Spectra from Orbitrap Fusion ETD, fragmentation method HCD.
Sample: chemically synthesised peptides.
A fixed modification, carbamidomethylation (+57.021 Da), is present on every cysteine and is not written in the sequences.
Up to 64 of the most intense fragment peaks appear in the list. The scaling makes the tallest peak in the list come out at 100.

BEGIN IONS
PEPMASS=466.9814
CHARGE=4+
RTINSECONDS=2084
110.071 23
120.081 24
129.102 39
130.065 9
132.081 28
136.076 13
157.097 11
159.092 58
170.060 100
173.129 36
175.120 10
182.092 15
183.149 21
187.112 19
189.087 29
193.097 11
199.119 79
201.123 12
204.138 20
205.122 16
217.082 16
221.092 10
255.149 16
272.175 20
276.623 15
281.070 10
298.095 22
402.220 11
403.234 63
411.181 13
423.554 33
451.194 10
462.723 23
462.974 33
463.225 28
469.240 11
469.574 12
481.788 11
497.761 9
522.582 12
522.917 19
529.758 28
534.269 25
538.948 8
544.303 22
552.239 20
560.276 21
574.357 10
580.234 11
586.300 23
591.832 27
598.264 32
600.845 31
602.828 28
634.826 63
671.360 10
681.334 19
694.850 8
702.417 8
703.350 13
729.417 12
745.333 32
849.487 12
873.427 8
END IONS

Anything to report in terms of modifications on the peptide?
Modified: yes (oxidation on M12).

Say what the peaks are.
175.12 is y1; 451.19 is y3; 598.26 is y4; 745.33 is y5; 873.43 is y6; 529.76 is y8 2+; 586.30 is y9 2+; 634.83 is y10 2+; 423.55 is y10 3+; 703.35 is y11 2+; 469.24 is y11 3+; 522.58 is y12 3+; 560.28 is y13 3+; 534.27 is y4-CH4SO; 681.33 is y5-CH4SO; 497.76 is y8-CH4SO 2+; 602.83 is y10-CH4SO 2+; 671.36 is y11-CH4SO 2+; 272.18 is a2; 462.72 is precursor-NH3 4+; 411.18 is LCH internal; 110.07 is immonium H; 120.08 is immonium F; 159.09 is immonium W; 462.97 is precursor-NH3 4+ M+1; 463.23 is precursor-NH3 4+ M+2; 469.57 is y11 3+ M+1; 522.92 is y12 3+ M+1

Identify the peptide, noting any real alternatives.
WLCHPLGQKFFM(+15.99)ER (high, 99%)

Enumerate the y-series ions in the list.
y1, y3, y4, y5, y6, y8, y9, y10, y11, y12 and y13.

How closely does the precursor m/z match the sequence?
The calculated value is m/z 466.9801, and the resulting error is +2.8 ppm.

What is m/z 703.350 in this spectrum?
m/z 703.350 is due to y11 2+, that is, the last 11 residues (HPLGQKFFMER), charge 2+.